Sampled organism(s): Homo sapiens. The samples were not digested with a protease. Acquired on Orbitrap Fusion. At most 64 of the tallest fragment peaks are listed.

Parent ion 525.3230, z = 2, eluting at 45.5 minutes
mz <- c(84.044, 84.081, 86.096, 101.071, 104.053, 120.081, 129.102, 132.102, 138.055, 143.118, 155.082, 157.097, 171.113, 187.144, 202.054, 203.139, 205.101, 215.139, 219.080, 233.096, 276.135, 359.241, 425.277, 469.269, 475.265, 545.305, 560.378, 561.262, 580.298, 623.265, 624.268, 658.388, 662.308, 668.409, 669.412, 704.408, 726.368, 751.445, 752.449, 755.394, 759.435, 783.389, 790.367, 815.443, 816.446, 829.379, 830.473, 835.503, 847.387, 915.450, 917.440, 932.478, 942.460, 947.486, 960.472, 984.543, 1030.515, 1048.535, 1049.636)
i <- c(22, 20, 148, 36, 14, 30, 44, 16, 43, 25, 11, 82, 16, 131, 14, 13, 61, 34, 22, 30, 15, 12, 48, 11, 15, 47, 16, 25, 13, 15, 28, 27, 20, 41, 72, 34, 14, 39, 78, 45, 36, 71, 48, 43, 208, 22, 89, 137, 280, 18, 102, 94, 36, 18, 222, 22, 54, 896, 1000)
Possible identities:
* TLFQKATKI - uncertain
Measured neutral mass: 1048.631 Da
Annotation: 132.10 = y1+, 560.38 = y5+, 835.50 = y7+, 215.14 = b2+, 187.14 = a2+, 1049.64 = prec+, 84.04 = immonium Q-NH3, 84.08 = immonium K-NH3, 86.10 = immonium L/I, 101.07 = immonium Q, 120.08 = immonium F
Probable co-eluting peptide: RM[Oxidation]WATQGLA, charge 2, m/z 525.27; its peaks: 203.14 = y2+, 561.26 = b4+, 662.31 = b5+, 790.37 = b6+, 847.39 = b7+, 960.47 = b8+